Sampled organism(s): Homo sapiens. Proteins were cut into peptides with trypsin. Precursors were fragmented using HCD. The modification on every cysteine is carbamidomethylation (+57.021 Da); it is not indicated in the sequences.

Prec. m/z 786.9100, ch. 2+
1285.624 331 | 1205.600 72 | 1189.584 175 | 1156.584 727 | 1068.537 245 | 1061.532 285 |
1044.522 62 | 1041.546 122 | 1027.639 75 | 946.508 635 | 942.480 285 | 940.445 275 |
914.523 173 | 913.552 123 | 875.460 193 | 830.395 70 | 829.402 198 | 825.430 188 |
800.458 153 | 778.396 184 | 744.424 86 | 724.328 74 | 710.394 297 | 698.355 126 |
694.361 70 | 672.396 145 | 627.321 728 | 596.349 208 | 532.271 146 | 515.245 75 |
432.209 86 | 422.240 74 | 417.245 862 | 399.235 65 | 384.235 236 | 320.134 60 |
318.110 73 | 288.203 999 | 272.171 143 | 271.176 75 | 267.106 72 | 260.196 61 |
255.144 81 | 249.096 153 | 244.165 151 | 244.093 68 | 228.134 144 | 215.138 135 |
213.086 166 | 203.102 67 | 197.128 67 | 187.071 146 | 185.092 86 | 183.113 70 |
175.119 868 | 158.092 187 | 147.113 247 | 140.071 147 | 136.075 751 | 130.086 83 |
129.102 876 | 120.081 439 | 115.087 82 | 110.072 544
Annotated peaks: y1 (175.119) | y2 (288.203) | y3 (417.245) | y4 (532.271) | y6 (744.424) | y7 (875.460) | y8 (946.508) | y9 (1061.532) | y10 (1189.584) | b2 (228.134) | b3 (384.235) | b5 (627.321) | b6 (698.355) | b7 (829.402) | b8 (942.480) | b9 (1041.546) | b10 (1156.584) | b11 (1285.624) | y1-NH3 (158.092) | y2-NH3 (271.176) | y3-H2O (399.235) | y4-NH3 (515.245) | parent-NH3^2 (778.396) | internal DA (187.071) | internal QD (244.093) | internal DAM (318.110)
Top candidate: LNRQDAMLVDELR, 99%
Monoisotopic mass: 1571.8090 Da
Error: -2.2 ppm
Share of listed intensity explained: 54%
Bonds covered: 11 of 12
Taxon: Homo sapiens
Order not fixed by the main ion series: L1-N2